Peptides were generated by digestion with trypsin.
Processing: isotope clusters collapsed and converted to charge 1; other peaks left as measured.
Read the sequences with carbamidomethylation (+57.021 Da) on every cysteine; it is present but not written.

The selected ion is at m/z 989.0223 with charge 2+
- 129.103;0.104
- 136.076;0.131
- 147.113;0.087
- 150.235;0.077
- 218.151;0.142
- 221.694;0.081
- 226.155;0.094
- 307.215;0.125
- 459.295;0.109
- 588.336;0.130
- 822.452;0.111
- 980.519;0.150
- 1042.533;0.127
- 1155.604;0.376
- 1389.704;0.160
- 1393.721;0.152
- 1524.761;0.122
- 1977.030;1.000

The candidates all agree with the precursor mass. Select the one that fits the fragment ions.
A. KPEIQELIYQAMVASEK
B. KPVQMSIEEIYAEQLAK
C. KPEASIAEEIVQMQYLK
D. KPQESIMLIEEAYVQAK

Select B (KPVQMSIEEIYAEQLAK).

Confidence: secure
Matched peaks: 129.10 (y1-H2O+), 136.08 (Y immonium), 147.11 (y1+), 218.15 (y2+), 226.16 (b2+), 307.22 (b3-H2O+), 459.30 (y4+), 588.34 (y5+), 980.52 (parent-NH3++), 1042.53 (b9+), 1155.60 (b10+), 1389.70 (b12+), 1393.72 (y12+), 1524.76 (y13+), 1977.03 (parent+)